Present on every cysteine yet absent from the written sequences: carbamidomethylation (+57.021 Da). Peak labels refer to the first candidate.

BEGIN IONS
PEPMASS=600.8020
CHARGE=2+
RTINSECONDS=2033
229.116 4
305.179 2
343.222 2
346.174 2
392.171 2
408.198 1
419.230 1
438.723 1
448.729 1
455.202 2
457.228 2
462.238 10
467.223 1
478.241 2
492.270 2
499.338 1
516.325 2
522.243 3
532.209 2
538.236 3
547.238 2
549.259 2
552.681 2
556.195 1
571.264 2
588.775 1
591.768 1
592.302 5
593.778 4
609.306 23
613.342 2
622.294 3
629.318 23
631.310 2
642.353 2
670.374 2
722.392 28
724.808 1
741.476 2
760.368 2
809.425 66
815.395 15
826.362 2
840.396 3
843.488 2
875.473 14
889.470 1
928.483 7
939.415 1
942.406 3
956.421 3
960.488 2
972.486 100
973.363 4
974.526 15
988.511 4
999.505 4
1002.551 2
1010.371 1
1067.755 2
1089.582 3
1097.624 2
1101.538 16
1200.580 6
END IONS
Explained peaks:
y_3 +WTR: 462.24
y_4 +F: 609.31
y_5 +L: 722.39
y_6 +S: 809.43
y_7 +Y: 972.49
y_8 +E: 1101.54
b_2 +VE: 229.12
b_3 +Y: 392.17
b_5 +SL: 592.30
y_7-NH3 2+: 478.24
Putative peptide: VEYSLFWTR, probability 99%
PTMs: none; Calculated monoisotopic mass: 1199.5975 Da; Bond coverage: 6 of 8; Protein: BSD domain-containing protein (PDIGIT_LOCUS4894, A0A9W4U937); Position in protein: 359-367; Taxon: Periconia digitata; Precursor neutral mass: 1199.589 Da; Residues whose order the peaks leave open: W7-R9

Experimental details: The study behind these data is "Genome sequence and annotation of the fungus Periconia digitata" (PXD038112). The sample analysed here came from Periconia digitata. Experimental condition: strain: Y3 (CNCM I-4278); material: mycelium. The peptides result from digestion with trypsin. Tandem mass spectra were obtained on timsTOF Pro.